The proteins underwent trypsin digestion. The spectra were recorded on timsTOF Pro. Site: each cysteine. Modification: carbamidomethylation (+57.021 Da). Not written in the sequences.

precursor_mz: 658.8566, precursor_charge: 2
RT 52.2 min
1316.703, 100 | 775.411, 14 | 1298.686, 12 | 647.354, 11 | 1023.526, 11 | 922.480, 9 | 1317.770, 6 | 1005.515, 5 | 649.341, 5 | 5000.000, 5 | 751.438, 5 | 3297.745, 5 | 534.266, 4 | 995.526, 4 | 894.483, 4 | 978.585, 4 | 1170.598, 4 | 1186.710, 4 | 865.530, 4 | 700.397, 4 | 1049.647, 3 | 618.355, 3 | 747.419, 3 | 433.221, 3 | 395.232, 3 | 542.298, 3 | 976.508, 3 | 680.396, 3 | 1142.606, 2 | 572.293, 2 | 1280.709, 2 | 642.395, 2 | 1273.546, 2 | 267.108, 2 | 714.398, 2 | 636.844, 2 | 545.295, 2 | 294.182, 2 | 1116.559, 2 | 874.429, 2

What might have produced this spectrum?
RFETIQFTFK
ID confidence: confident, 99%
Alternatives: none close

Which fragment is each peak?
294.182 y_2, 395.232 y_3, 433.221 b_3, 534.266 b_4, 542.298 y_4, 572.293 y_9-NH3++, 647.354 b_5, 747.419 a_6, 775.411 b_6, 894.483 a_7, 922.480 b_7, 995.526 y_8-H2O, 1005.515 b_8-H2O, 1023.526 b_8, 1142.606 a_9, 1170.598 b_9, 1316.703 precursor